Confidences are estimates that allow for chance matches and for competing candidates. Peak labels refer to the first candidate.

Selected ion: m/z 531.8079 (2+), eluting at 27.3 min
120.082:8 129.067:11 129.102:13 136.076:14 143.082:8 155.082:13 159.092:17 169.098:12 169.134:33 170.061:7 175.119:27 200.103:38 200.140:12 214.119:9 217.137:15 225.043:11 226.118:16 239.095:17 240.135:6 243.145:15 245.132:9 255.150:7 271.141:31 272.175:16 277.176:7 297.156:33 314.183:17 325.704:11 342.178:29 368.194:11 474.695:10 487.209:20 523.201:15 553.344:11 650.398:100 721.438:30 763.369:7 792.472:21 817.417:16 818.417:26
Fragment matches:
ion	m/z
b2	129.067
internal AA	143.082
internal AP	169.098
y1	175.119
b3	200.103
internal AAA	214.119
internal AAP	240.135
a4	243.145
b4	271.141
a5	314.183
y6 2+	325.704
b5	342.178
y5	553.344
y6	650.398
y7	721.438
y8	792.472
Best candidate: AGAAAAPPPLAR
P(correct): 99%
Chemical formula: C47H79N15O13
Monoisotopic mass: 1061.5982 Da
Precursor mass error: +2.9 ppm
Intensity explained: 52%
Cleavages seen: 7 of 11
Observed mass: 1061.601 Da
Order not fixed by the main ion series: A1-G2, P8-A11

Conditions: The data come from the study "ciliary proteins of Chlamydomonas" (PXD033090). The sample material stems from Chlamydomonas reinhardtii. Conditions of this sample: strain: 21gr (CC-1690, mt+); genotype: wild type; material: cilia. Cleaved with trypsin. The mass spectrometer used was Q Exactive HF, with HCD as the fragmentation method.